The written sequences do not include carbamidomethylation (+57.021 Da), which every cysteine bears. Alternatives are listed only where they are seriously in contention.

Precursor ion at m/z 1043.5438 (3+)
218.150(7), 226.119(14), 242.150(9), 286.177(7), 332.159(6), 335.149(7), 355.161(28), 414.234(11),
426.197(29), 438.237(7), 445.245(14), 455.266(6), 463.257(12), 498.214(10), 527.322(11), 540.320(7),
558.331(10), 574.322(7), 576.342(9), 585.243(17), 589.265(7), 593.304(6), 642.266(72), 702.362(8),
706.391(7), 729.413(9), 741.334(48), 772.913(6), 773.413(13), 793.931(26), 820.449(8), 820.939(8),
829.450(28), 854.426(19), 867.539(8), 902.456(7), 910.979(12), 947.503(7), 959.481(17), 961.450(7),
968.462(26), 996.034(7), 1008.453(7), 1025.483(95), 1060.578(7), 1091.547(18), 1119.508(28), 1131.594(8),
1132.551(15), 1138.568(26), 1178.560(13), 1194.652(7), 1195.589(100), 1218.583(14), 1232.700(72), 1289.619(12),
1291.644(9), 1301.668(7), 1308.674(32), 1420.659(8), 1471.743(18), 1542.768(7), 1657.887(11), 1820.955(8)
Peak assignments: y2 335.15; y3 498.21; y4 585.24; y5 642.27; y6 741.33; y7 854.43; y8 968.46; y9 1025.48; y10 1138.57; y11 1195.59; y12 1308.67; y13 1471.74; y14 1542.77; y23++ 1301.67; b3 286.18; b4 414.23; b5 527.32; b8 867.54; b11 1232.70; b13++ 729.41; b14++ 793.93; b15 1657.89; b15++ 829.45; b16 1820.96; b16++ 910.98; b18++ 996.03; b22++ 1194.65; y9-NH3 1008.45; y11-NH3 1178.56; y12-NH3 1291.64; b15-H2O++ 820.45; b15-NH3++ 820.94; int(PQ) 226.12; int(IQ) 242.15; int(PQE) 355.16; int(PQEA) 426.20; int(PQEAY) 589.27
Call: TAIQLLNLHDLPQEAYLGIGNLVGSYCR
Estimated probability: 99%
Modifications: only the fixed ones; Theoretical neutral mass: 3127.6125 Da; Mass error: -0.9 ppm; Intensity explained: 75%; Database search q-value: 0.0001; Protein match: Apolipophorin (PSYICH_LOCUS3168, A0A9P0CET2); Residues: 406-433; Measured neutral mass: 3127.610 Da

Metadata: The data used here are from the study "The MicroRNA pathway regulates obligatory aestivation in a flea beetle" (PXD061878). Sample: Psylliodes chrysocephalus. Sample details: material: whole body, adult females (pool of 4). Proteolysis: trypsin. Fragmentation was carried out by HCD, with Q Exactive as the instrument.